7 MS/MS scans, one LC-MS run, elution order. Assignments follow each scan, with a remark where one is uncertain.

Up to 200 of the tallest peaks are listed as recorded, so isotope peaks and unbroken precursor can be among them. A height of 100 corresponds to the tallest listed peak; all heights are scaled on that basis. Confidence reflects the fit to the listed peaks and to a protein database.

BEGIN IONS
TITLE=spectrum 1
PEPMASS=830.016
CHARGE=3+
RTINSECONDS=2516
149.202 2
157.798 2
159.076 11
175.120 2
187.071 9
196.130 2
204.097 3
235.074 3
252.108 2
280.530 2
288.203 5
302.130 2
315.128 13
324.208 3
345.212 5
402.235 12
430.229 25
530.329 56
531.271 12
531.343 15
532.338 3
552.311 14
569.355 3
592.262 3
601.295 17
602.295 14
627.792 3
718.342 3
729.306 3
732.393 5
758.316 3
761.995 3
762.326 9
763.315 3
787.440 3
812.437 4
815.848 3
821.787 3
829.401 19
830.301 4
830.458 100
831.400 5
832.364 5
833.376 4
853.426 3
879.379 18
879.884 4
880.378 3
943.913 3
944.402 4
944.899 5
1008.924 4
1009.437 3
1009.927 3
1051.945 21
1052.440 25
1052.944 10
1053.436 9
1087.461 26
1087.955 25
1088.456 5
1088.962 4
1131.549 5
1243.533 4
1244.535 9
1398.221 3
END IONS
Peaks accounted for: 159.076 a2 | 187.071 b2 | 315.128 b3 | 345.212 y3 | 402.235 y4 | 531.271 y5 | 832.364 y8 | 879.379 y18^2 | 879.884 y18^2 isotope | 880.378 y18^2 2nd isotope | 943.913 y19^2 | 944.402 y9-17 | 1051.945 y21^2 | 1052.440 y21^2 isotope | 1052.944 y21^2 2nd isotope | 1087.461 y22^2 | 1087.955 y22^2 isotope | 1088.456 y22^2 2nd isotope | 1088.962 y22^2 3rd isotope | 1243.533 y13
Peptide matches:
1) DAQASEEGADRN[+0.9840]GGPAEDADEGPTK (confidence 85%)
2) anything else (confidence 15%)

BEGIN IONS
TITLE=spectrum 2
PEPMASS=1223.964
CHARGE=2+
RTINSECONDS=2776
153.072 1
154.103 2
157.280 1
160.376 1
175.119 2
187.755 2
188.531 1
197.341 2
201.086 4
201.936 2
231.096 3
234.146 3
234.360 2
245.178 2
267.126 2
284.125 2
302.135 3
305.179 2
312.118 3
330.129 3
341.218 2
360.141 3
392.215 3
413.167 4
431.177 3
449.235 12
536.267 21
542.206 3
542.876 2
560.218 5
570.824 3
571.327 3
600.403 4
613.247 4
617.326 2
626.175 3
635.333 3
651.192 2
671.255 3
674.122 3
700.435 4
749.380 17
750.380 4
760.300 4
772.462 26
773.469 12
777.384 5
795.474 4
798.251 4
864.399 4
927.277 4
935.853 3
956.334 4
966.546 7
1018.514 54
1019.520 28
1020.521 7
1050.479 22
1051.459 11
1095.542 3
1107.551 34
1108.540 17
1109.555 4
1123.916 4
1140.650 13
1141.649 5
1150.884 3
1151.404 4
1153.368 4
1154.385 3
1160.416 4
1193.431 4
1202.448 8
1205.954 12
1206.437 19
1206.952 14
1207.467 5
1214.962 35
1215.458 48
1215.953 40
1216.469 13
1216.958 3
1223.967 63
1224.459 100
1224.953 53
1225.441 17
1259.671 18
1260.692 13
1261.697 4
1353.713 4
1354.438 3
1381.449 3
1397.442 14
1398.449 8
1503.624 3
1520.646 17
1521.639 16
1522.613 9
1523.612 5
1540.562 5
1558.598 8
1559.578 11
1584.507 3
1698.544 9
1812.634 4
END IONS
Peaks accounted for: 201.086 b2 | 234.146 y2 | 284.125 b3-18 | 302.135 b3 | 305.179 y3 | 312.118 EEA-18 internal | 330.129 EEA internal | 360.141 ETE internal | 392.215 y4 | 413.167 b4-18 | 431.177 b4 | 449.235 y5 | 536.267 y6 | 542.206 b5-18 | 560.218 b5 | 613.247 b6-18 | 617.326 y7-18 | 635.333 y7 | 749.380 y8 | 750.380 y8 isotope | 798.251 b7 | 864.399 y9 | 927.277 b8 | 935.853 y18-17^2 | 1050.479 y11 | 1123.916 y21^2 | 1153.368 b10 | 1214.962 p-18^2 | 1215.458 p-18^2 isotope | 1215.953 p-18^2 2nd isotope | 1223.967 p^2 | 1224.459 p^2 isotope | 1224.953 p^2 2nd isotope | 1397.442 b12 | 1398.449 b12 isotope | 1503.624 y15-17 | 1520.646 y15 | 1521.639 y15 isotope | 1698.544 b15
Peptide matches:
1) AETEEAEEPEEDGEDNVSGSASK and a calcium ion in place of two protons (+37.947 Da), position not fixed by the fragments (confidence 90%)

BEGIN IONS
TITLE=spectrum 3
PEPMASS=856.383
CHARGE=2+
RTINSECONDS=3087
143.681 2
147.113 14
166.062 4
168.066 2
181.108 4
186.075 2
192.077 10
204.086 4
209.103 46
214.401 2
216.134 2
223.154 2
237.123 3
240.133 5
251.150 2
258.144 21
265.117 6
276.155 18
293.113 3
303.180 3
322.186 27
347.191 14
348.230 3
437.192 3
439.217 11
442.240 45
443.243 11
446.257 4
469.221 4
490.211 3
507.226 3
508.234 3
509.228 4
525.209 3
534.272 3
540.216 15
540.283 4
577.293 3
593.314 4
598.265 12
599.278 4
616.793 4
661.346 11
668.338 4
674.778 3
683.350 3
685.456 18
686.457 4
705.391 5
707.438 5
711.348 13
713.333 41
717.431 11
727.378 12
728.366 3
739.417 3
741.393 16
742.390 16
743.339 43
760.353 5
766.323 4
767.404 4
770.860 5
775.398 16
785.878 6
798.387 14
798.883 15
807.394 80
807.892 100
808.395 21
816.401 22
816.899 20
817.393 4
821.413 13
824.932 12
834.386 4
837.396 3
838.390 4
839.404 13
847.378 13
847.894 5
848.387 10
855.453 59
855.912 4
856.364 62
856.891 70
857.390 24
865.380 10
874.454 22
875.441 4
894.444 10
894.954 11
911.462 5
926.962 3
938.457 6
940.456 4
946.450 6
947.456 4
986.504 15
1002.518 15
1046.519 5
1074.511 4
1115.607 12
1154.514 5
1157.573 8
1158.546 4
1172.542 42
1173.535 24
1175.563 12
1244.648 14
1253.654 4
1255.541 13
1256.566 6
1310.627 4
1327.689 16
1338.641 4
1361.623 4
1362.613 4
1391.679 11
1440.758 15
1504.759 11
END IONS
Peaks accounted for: 147.113 y1 | 258.144 y2-18 | 276.155 y2 | 439.217 y3 | 442.240 b4-98 | 443.243 b4-98 isotope | 540.216 b4 | 668.338 b6-98 | 760.353 y6 | 767.404 b7-98 | 807.394 p-98^2 | 807.892 p-98^2 isotope | 808.395 p-98^2 2nd isotope | 847.378 y7 | 848.387 y7 isotope | 865.380 b7 | 911.462 b9-98 | 946.450 y8 | 947.456 y8 isotope | 1074.511 b10-98 | 1172.542 y10 | 1173.535 y10 isotope | 1175.563 b11-98 | 1255.541 b11-18 | 1338.641 b12-98
Peptide matches:
1) TTRT[+79.9663]PEVSGYTYEK (confidence 70%)
2) T[+79.9663]TRTPEVSGYTYEK (confidence 15%)
3) TT[+79.9663]RTPEVSGYTYEK (confidence 10%)
Too few site-determining ions to place the modification firmly.

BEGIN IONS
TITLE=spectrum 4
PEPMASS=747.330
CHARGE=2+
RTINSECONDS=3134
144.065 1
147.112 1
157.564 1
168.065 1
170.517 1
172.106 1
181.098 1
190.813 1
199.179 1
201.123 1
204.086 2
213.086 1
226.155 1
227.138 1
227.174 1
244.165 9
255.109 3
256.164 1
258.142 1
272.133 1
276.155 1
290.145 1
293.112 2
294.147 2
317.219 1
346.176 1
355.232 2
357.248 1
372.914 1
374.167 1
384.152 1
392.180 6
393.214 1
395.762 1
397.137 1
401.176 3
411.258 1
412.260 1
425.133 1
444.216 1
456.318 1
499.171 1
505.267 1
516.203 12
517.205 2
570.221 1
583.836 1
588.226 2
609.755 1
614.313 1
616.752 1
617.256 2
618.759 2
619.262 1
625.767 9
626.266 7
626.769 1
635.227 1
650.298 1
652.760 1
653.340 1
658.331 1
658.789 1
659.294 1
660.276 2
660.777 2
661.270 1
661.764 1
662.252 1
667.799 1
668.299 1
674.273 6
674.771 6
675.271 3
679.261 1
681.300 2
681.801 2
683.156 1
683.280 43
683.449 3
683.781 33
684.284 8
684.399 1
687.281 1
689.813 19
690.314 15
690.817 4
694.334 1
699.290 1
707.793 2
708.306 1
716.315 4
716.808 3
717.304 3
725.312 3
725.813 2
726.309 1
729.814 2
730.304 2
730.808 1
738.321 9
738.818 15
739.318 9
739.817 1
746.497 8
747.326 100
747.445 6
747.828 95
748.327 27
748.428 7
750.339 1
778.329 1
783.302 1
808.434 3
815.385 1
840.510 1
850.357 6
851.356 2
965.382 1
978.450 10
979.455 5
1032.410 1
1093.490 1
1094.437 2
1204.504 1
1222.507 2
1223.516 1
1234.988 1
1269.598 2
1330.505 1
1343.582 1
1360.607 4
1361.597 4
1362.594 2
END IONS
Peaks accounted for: none made
Peptide matches: no confident match

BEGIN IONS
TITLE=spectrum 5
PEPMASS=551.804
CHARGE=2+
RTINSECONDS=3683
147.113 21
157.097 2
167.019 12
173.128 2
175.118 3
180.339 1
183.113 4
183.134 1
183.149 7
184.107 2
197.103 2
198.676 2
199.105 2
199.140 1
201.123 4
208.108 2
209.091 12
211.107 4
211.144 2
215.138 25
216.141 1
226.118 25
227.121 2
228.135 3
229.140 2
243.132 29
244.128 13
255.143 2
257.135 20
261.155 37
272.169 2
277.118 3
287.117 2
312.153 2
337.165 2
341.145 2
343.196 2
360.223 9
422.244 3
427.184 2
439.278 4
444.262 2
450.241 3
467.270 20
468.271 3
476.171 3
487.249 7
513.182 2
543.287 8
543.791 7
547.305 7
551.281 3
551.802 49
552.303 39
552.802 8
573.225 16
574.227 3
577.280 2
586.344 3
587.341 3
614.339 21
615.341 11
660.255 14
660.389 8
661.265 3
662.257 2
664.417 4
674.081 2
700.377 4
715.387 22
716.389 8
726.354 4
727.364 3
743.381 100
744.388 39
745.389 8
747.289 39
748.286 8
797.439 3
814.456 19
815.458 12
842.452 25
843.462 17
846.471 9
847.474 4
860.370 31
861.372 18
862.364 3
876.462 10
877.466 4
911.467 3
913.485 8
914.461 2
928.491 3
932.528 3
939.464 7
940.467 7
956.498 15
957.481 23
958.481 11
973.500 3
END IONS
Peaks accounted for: 147.113 y1 | 183.149 PI-28 internal | 211.144 PI internal | 244.128 y2-17 | 257.135 b2 | 261.155 y2 | 277.118 FE internal | 337.165 b3-17 | 343.196 y3-17 | 360.223 y3 | 439.278 a4 | 450.241 b4-17 | 467.270 b4 | 468.271 b4 isotope | 543.287 p-17^2 | 543.791 p-17^2 isotope | 551.802 p^2 | 552.303 p^2 isotope | 552.802 p^2 2nd isotope | 586.344 a5 | 614.339 b5 | 615.341 b5 isotope | 715.387 a6 | 716.389 a6 isotope | 726.354 b6-17 | 727.364 b6-17 isotope | 743.381 b6 | 744.388 b6 isotope | 745.389 b6 2nd isotope | 814.456 a7 | 815.458 a7 isotope | 842.452 b7 | 843.462 b7 isotope | 846.471 y7 | 847.474 y7 isotope | 928.491 a8 | 939.464 b8-17 | 940.467 b8-17 isotope | 956.498 b8
Peptide matches:
1) [+43.0058]-GRPIFEVNK (confidence 85%)
2) anything else (confidence 15%)

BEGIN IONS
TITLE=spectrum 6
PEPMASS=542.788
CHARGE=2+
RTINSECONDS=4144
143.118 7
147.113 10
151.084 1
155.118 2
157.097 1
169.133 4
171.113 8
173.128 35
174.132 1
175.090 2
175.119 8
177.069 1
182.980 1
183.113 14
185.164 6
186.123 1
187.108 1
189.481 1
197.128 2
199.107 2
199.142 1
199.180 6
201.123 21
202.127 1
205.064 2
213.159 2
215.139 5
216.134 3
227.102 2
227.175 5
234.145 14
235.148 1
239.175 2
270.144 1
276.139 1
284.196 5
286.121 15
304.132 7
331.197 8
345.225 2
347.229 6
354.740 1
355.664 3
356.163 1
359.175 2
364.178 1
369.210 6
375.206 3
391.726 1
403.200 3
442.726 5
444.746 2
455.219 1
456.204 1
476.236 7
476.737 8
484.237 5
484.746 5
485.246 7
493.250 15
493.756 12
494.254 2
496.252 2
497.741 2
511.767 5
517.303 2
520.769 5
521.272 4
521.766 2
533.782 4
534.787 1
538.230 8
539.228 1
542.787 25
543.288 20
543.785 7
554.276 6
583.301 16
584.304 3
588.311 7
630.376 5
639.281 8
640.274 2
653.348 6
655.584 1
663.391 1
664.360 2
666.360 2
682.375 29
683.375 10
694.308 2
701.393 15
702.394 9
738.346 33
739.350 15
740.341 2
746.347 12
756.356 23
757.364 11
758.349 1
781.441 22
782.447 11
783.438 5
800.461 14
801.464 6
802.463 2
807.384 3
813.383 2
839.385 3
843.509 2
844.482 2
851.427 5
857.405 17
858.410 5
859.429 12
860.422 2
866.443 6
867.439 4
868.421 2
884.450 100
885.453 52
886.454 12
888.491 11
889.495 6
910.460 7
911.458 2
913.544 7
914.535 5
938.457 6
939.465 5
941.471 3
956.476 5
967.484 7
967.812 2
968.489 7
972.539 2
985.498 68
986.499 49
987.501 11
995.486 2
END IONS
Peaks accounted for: 147.113 y1 | 173.128 a2 | 174.132 a2 isotope | 177.069 TC-28 internal | 183.113 b2-18 | 199.142 VV internal | 201.123 b2 | 202.127 b2 isotope | 205.064 TC internal | 216.134 y2-18 | 234.145 y2 | 235.148 y2 isotope | 276.139 a3 | 286.121 b3-18 | 304.132 b3 | 347.229 y3 | 375.206 a4 | 403.200 b4 | 442.726 y8^2 | 484.237 y4 | 493.250 y9^2 | 533.782 p-18^2 | 542.787 p^2 | 543.288 p^2 isotope | 543.785 p^2 2nd isotope | 583.301 y5 | 584.304 y5 isotope | 664.360 y6-18 | 682.375 y6 | 683.375 y6 isotope | 738.346 b7 | 739.350 b7 isotope | 781.441 y7 | 782.447 y7 isotope | 851.427 b8 | 866.443 y8-18 | 867.439 y8-18 isotope | 884.450 y8 | 885.453 y8 isotope | 886.454 y8 2nd isotope | 910.460 a9 | 911.458 a9 isotope | 938.457 b9 | 939.465 b9 isotope | 967.484 y9-18 | 968.489 y9-18 isotope | 985.498 y9 | 986.499 y9 isotope | 987.501 y9 2nd isotope
Peptide matches:
1) VTCVVVDISK + a sodium ion in place of a proton (+21.982 Da) (site open) (confidence 90%)

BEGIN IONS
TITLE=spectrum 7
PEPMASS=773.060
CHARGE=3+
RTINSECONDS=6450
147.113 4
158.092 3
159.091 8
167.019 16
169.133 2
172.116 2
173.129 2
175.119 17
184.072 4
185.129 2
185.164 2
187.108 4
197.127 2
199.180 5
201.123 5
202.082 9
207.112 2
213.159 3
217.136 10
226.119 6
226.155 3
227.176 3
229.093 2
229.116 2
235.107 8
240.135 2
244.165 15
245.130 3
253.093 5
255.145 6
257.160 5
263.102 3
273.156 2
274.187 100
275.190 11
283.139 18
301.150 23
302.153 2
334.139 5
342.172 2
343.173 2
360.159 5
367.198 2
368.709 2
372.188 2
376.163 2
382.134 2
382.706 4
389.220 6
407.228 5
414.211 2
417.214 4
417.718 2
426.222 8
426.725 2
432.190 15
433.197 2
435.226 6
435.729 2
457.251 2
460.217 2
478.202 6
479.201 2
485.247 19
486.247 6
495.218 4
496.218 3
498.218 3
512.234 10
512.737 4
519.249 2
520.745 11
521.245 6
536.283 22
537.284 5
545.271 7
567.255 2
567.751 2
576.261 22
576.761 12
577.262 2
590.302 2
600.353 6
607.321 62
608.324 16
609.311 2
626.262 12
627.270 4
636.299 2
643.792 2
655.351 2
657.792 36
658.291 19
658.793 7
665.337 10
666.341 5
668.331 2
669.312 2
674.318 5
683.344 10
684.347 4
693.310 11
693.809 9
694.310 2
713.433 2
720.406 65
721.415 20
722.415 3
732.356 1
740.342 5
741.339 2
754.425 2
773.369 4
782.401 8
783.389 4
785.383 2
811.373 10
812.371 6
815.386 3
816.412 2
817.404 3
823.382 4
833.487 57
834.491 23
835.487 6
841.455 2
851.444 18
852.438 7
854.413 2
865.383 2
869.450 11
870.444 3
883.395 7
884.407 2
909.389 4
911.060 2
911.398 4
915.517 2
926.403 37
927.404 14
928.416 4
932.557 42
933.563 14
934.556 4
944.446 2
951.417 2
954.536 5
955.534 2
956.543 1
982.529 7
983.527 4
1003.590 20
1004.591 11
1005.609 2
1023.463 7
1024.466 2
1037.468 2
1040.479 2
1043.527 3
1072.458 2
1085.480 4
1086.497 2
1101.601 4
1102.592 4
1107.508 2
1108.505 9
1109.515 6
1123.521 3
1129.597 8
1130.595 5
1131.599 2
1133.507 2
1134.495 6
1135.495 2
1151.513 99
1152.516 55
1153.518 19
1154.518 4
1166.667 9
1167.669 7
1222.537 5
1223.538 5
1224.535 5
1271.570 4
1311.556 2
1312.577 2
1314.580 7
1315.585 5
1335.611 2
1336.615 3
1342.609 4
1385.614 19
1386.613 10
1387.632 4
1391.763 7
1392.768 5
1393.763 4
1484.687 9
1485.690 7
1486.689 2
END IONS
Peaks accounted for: 158.092 y1-17 | 175.119 y1 | 184.072 b2-18 | 185.129 LA internal | 185.164 VI-28 internal | 187.108 SV internal | 199.180 IL-28 internal | 202.082 b2 | 207.112 YA-28 internal | 213.159 VI internal | 217.136 ML-28 internal | 226.119 PQ internal | 227.176 IL internal | 235.107 YA internal | 245.130 ML internal | 253.093 HD internal | 257.160 y2-17 | 263.102 FD internal | 273.156 a3 | 274.187 y2 | 275.190 y2 isotope | 283.139 b3-18 | 301.150 b3 | 302.153 b3 isotope | 334.139 AFD internal | 372.188 y3-17 | 382.134 EHD internal | 389.220 y3 | 432.190 b4 | 433.197 b4 isotope | 460.217 PQYA internal | 478.202 HDPQ internal | 479.201 HDPQ internal isotope | 495.218 LEHD internal | 512.234 b9^2 | 512.737 b9^2 isotope | 519.249 y4-17 | 536.283 y4 | 537.284 y4 isotope | 545.271 b5 | 567.255 b10-18^2 | 576.261 b10^2 | 576.761 b10^2 isotope | 577.262 b10^2 2nd isotope | 607.321 y5 | 608.324 y5 isotope | 657.792 b11^2 | 658.291 b11^2 isotope | 658.793 b11^2 2nd isotope | 674.318 b6 | 693.310 b12^2 | 693.809 b12^2 isotope | 694.310 b12^2 2nd isotope | 720.406 y6 | 721.415 y6 isotope | 722.415 y6 2nd isotope | 811.373 b7 | 812.371 b7 isotope | 833.487 y7 | 834.491 y7 isotope | 835.487 y7 2nd isotope | 926.403 b8 | 927.404 b8 isotope | 932.557 y8 | 933.563 y8 isotope | 1003.590 y9 | 1004.591 y9 isotope | 1023.463 b9 | 1024.466 b9 isotope | 1123.521 a10 | 1133.507 b10-18 | 1134.495 b10-17 | 1135.495 b10-17 isotope | 1151.513 b10 | 1152.516 b10 isotope | 1153.518 b10 2nd isotope | 1154.518 b10 3rd isotope | 1166.667 y10 | 1167.669 y10 isotope | 1314.580 b11 | 1315.585 b11 isotope | 1385.614 b12 | 1386.613 b12 isotope | 1391.763 y12 | 1392.768 y12 isotope | 1393.763 y12 2nd isotope | 1484.687 b13 | 1485.690 b13 isotope | 1486.689 b13 2nd isotope
Peptide matches:
1) [+43.0058]-ASVMLEHDPQYAVILAFDVR (confidence 75%)
2) anything else (confidence 25%)

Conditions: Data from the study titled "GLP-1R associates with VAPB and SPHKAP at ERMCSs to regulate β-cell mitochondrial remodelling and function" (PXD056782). The biological material was derived from Rattus norvegicus. Sample details: material: beta cell line (insulinoma cells); extract: anti-FLAG co-immunoprecipitate, on-bead tryptic digest. Protein cleavage by trypsin. How were the spectra acquired? On Q Exactive, using HCD.